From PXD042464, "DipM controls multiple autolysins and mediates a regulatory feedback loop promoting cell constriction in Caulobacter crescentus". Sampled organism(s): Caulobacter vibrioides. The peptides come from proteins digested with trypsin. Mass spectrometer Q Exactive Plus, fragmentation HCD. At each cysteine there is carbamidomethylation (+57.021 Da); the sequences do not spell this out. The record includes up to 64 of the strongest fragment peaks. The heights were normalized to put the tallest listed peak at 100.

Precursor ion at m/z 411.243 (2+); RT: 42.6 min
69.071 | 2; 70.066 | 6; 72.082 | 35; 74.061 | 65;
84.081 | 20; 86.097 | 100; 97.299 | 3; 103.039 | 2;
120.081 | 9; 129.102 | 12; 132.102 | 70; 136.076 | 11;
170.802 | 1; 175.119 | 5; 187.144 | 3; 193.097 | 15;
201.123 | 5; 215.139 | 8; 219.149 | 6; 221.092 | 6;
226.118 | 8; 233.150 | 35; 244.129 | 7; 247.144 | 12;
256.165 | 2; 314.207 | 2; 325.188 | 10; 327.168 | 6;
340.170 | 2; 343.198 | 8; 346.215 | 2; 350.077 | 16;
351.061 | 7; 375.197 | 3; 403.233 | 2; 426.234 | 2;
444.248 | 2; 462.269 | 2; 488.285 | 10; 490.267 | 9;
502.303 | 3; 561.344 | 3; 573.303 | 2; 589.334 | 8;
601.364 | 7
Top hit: DKVFVTL (highly likely, 95%)
Modifications: none
Intensity explained: 76%
Source protein: beta-glucosidase (CCNA_03149, A0A0H3CBJ4)
Residues: 256-262
Measured neutral mass: 820.471 Da
Residues whose order the peaks leave open: D1-K2
Interpreted peaks: 72.082 is immonium V, 74.061 is immonium T, 84.081 is immonium K-NH3, 86.097 is immonium L/I, 120.081 is immonium F, 132.102 is y_1, 201.123 is internal VT, 215.139 is y_2-H2O, 219.149 is internal VF-CO, 226.118 is b_2-H2O, 233.150 is y_2, 244.129 is b_2, 247.144 is internal VF, 314.207 is y_3-H2O, 325.188 is b_3-H2O, 343.198 is b_3, 346.215 is internal VFV, 462.269 is a_4, 490.267 is b_4, 589.334 is b_5